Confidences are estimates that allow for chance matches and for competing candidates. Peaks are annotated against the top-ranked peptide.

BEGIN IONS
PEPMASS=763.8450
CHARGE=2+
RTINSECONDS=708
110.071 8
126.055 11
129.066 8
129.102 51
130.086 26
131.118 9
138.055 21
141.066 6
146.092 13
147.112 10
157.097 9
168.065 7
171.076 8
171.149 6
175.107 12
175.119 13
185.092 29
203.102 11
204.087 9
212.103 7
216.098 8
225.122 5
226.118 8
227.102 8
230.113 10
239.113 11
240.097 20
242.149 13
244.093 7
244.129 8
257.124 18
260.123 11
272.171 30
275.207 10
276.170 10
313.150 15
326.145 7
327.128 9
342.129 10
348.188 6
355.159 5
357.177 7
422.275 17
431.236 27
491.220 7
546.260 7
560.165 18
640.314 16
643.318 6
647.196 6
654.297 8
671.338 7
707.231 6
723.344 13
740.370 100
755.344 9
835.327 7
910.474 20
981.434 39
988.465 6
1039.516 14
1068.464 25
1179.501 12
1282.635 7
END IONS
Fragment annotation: 129.102: y1-H2O+ | 130.086: y1-NH3+ | 147.112: y1+ | 175.107: a2+ | 185.092: b2-H2O+ | 203.102: b2+ | 275.207: y2+ | 313.150: b3-H2O+ | 342.129: int(PED) | 422.275: y3+ | 491.220: y8++ | 560.165: int(PEDCD) | 640.314: y5+ | 707.231: int(PEDCDF) | 755.344: y6+ | 981.434: y8+ | 1068.464: y9+ | 1179.501: y10-NH3+
Interpretation: TTQQSPEDCDFKK
Estimated probability: 0.99
PTMs: none | Formula: C63H99N17O25S | Precursor mass error: +2.3 ppm | Backbone bonds with an ion: 8 of 12 | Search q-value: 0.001 | Protein's organism: Homo sapiens | Order taken from the database: P6-E7, C9-D10

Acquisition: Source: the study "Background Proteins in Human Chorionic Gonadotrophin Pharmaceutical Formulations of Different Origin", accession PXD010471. Sample source (organism): Homo sapiens. The enzyme used for digestion was trypsin. Acquired on Q Exactive with HCD.